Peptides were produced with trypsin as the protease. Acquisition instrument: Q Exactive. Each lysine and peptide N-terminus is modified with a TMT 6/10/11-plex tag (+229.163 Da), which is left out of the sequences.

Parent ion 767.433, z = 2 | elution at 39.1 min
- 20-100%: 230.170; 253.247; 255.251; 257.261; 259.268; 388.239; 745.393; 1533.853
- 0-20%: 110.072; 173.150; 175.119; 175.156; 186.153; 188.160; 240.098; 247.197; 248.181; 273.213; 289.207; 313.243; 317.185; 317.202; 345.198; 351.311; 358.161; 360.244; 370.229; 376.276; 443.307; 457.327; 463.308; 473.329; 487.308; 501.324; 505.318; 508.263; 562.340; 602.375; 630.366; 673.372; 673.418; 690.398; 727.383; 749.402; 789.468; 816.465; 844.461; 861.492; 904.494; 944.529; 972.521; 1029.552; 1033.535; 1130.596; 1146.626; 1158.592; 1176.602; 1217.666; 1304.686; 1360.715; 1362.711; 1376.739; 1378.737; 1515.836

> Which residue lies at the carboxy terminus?
Lysine, i.e. K.

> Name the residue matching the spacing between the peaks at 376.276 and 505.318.
The distance between the peaks is 129.042, which fits the residue mass of glutamate (E), 129.043.

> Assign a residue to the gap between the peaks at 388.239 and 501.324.
They sit 113.085 apart, and that matches leucine or isoleucine (L/I) (residue mass 113.084).

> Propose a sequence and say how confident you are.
{"SAIEDVQGEK": "almost certain, 99%"}

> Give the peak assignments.
230.170 is whole tag, 289.207 is a1, 317.202 is b1, 358.161 is internal IED, 360.244 is a2, 370.229 is b2-H2O, 376.276 is y1, 388.239 is b2, 473.329 is a3, 487.308 is y2-H2O, 501.324 is b3, 505.318 is y2, 508.263 is y7-H2O^2, 562.340 is y3, 602.375 is a4, 630.366 is b4, 673.372 is y4-NH3, 690.398 is y4, 727.383 is b5-H2O, 745.393 is b5, 789.468 is y5, 816.465 is a6, 844.461 is b6, 904.494 is y6, 944.529 is a7, 972.521 is b7, 1033.535 is y7, 1130.596 is a9, 1146.626 is y8, 1158.592 is b9, 1217.666 is y9, 1533.853 is prec

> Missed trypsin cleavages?
Zero.

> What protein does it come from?
oligopeptidase A (KIW84_023900, A0A9D5BCB2, Pisum sativum), residues 177 to 186.

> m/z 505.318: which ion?
The ion y2 gives the peak at m/z 505.318; it corresponds to the last 2 residues (EK), charge 1+.

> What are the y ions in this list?
y1, y2, y3, y4, y5, y6, y7, y8 and y9.